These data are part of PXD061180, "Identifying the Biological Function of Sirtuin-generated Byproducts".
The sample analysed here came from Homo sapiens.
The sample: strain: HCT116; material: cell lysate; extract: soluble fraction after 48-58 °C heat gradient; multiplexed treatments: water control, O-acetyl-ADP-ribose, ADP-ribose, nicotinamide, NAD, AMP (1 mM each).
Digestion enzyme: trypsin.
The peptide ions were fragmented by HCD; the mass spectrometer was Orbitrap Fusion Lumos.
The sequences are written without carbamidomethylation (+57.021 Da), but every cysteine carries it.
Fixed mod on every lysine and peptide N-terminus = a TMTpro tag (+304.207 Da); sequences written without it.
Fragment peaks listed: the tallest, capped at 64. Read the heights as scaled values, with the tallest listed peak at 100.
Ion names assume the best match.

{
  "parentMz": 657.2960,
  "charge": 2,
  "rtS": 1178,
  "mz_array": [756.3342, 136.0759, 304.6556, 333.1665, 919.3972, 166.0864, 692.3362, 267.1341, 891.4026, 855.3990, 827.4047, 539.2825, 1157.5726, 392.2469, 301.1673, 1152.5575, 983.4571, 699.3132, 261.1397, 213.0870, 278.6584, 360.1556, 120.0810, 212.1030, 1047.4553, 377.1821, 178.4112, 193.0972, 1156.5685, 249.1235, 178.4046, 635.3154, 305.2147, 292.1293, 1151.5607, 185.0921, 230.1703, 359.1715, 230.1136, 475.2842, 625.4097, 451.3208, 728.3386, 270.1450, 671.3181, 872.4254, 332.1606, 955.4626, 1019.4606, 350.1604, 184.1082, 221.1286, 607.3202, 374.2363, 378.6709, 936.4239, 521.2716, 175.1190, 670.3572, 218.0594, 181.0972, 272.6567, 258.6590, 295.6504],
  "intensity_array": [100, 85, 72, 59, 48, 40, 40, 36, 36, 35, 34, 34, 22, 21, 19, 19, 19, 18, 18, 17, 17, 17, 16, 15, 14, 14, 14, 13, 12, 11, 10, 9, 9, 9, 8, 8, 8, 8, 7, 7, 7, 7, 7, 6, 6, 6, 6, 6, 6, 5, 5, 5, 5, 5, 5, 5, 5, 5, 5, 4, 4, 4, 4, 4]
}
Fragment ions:
b4: 756.33
immonium Y: 136.08
b5: 919.40
y1: 166.09
b4-CH4SO: 692.34
y2: 267.13
a5: 891.40
b5-CH4SO: 855.40
b2: 539.28
b1: 392.25
b6-CH4SO: 983.46
b3: 699.31
immonium F: 120.08
b6: 1047.46
y3-H2O: 377.18
y2-H2O: 249.12
b3-CH4SO: 635.32
whole tag: 305.21
b2-CH4SO: 475.28
a4: 728.34
a3: 671.32
a6: 1019.46
b2-H2O: 521.27
First choice: SM(+15.99)CGYQTF [0.99]
Mods: oxidation on M2
Formula: C50[13C]7H85N11[15N]2O18S2
Matched intensity: 55%
Protein: N-acetylglucosamine-6-sulfatase (GNS, P15586)
Position in protein: 138-145
Organism: Homo sapiens